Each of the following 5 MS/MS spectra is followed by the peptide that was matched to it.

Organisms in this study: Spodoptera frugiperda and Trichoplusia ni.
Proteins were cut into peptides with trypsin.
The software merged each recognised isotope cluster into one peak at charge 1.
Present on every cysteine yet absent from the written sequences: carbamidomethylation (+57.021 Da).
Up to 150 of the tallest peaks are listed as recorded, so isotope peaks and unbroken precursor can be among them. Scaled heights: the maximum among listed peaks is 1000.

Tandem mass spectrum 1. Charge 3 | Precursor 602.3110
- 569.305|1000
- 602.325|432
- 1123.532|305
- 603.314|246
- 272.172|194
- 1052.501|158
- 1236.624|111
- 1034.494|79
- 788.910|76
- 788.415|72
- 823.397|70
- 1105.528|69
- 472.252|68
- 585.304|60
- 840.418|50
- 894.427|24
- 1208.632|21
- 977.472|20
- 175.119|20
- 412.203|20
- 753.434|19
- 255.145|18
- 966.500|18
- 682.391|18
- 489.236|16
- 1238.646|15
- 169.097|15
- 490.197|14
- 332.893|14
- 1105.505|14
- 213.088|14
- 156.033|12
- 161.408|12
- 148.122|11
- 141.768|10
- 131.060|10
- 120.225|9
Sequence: AGTPLRDEPDALPAEPR
Match probability: 99%
Cleavages seen: 8 of 16
Organism: Trichoplusia ni
What each peak is: 175.119 (y1), 272.172 (y2), 472.252 (y4), 569.305 (y5), 682.391 (y6), 788.415 (y14²⁺), 840.418 (b8), 1052.501 (b10), 1123.532 (b11), 1236.624 (b12), 255.145 (y2-NH3), 823.397 (b8-NH3), 412.203 (b8-NH3²⁺), 1034.494 (b10-H2O), 1105.528 (b11-H2O), 1208.632 (a12), 169.097 (PA internal), 213.088 (PD internal), 788.910 (y14²⁺ M+1)

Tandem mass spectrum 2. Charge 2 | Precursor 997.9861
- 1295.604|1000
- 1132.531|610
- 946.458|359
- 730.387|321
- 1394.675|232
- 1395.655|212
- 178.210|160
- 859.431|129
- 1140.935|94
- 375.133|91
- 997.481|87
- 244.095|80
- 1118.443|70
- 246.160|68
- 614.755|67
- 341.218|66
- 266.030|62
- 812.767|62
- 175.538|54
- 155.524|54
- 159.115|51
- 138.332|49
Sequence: ILNEMVYWSEPTASQAR
Match probability: 99%
Cleavages seen: 8 of 16
Organism: Trichoplusia ni
What each peak is: 246.160 (y2), 730.387 (y7), 859.431 (y8), 946.458 (y9), 1132.531 (y10), 1295.604 (y11), 1394.675 (y12), 341.218 (b3), 244.095 (NE internal), 375.133 (NEM internal)

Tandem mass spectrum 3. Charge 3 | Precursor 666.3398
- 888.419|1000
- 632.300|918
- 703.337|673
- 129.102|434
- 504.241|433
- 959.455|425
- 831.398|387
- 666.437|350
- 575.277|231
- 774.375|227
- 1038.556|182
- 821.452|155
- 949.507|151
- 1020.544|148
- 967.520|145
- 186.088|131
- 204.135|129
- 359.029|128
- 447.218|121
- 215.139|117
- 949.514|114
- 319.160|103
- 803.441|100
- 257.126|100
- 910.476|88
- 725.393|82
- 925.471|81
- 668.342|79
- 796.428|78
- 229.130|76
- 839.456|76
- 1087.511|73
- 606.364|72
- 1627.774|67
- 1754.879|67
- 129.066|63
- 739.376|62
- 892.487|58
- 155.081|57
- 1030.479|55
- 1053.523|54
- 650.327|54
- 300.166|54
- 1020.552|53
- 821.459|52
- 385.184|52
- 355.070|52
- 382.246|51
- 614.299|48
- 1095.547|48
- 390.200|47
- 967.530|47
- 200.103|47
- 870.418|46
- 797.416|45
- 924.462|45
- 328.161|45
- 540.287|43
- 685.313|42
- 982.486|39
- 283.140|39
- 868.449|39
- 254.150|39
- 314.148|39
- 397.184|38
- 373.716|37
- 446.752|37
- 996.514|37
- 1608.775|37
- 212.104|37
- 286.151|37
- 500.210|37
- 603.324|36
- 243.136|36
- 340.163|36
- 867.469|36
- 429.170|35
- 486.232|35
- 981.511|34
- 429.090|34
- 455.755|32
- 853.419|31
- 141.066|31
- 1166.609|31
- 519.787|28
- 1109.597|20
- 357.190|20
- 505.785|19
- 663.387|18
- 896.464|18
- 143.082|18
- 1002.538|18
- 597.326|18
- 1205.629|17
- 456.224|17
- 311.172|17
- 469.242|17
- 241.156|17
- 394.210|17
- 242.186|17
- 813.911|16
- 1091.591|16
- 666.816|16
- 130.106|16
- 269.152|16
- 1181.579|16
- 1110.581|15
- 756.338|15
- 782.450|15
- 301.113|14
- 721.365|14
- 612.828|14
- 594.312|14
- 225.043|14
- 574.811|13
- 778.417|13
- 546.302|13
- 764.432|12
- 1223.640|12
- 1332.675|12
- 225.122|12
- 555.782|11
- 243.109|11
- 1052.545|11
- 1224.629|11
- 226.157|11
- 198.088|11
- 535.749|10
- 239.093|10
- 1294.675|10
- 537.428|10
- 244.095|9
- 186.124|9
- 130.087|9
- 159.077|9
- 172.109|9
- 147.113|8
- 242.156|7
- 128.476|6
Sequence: EIKPGVGTGAGAAGGAAGAGGADGK
Match probability: 99%
Cleavages seen: 18 of 24
Organism: Trichoplusia ni
What each peak is: 147.113 (y1), 204.135 (y2), 319.160 (y3), 390.200 (y4), 447.218 (y5), 504.241 (y6), 575.277 (y7), 632.300 (y8), 703.337 (y9), 774.375 (y10), 831.398 (y11), 888.419 (y12), 959.455 (y13), 1030.479 (y14), 1087.511 (y15), 1754.879 (y23), 243.136 (b2), 782.450 (b8), 839.456 (b9), 455.755 (b10²⁺), 967.520 (b11), 1038.556 (b12), 519.787 (b12²⁺), 1109.597 (b13), 1166.609 (b14), 1223.640 (b15), 1294.675 (b16), 129.102 (y1-H2O), 130.087 (y1-NH3), 186.124 (y2-H2O), 486.232 (y6-H2O), 870.418 (y12-H2O), 535.749 (y15-NH3²⁺), 1608.775 (y22-H2O), 925.471 (y24-H2O²⁺), 225.122 (b2-H2O), 254.150 (b5-H2O²⁺), 606.364 (b6-H2O), 663.387 (b7-H2O), 764.432 (b8-H2O), 821.452 (b9-H2O), 892.487 (b10-H2O), 446.752 (b10-H2O²⁺), 949.507 (b11-H2O), 1020.544 (b12-H2O), 1091.591 (b13-H2O), 546.302 (b13-H2O²⁺), 574.811 (b14-H2O²⁺), 1205.629 (b15-H2O), 603.324 (b15-H2O²⁺), 215.139 (a2), 129.066 (GA internal), 141.066 (GT-H2O internal), 143.082 (AA internal), 155.081 (PG internal), 159.077 (GT internal), 186.088 (GAG internal), 200.103 (AGA internal), 226.157 (KP internal), 242.186 (IK internal), 243.109 (GAGG internal), 244.095 (GAD internal), 257.126 (GAGA internal), 301.113 (GGAD internal), 311.172 (PGVG internal), 382.246 (KPGV internal), 469.242 (PGVGTG internal), 130.106 (y1-H2O M+1)

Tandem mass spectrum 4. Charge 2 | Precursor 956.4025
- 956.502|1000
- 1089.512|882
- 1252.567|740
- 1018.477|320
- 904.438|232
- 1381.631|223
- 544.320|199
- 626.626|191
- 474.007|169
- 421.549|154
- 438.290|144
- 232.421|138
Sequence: NDGPM(ox)EYANACENAIAR
Match probability: 90%
Cleavages seen: 6 of 16
Organism: Trichoplusia ni
What each peak is: 544.320 (y5), 904.438 (y8), 1018.477 (y9), 1089.512 (y10), 1252.567 (y11), 1381.631 (y12)

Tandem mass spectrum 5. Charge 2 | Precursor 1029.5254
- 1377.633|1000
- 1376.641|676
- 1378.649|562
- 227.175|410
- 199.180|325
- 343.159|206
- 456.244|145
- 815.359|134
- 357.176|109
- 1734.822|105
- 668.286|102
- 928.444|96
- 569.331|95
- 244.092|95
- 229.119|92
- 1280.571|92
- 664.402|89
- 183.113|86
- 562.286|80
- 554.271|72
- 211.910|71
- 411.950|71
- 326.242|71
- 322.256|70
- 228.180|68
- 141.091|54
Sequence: ILVENLPSTYLFDYQDK
Match probability: 90%
Cleavages seen: 7 of 16
Organism: Trichoplusia ni
What each peak is: 668.286 (y5), 815.359 (y6), 928.444 (y7), 1376.641 (y11), 227.175 (b2), 326.242 (b3), 569.331 (b5), 664.402 (b6-H2O), 199.180 (a2), 229.119 (VE internal), 244.092 (EN internal), 343.159 (VEN internal), 357.176 (ENL internal), 456.244 (LVEN internal), 562.286 (PSTYL internal), 228.180 (b2 M+1), 1377.633 (y11 M+1)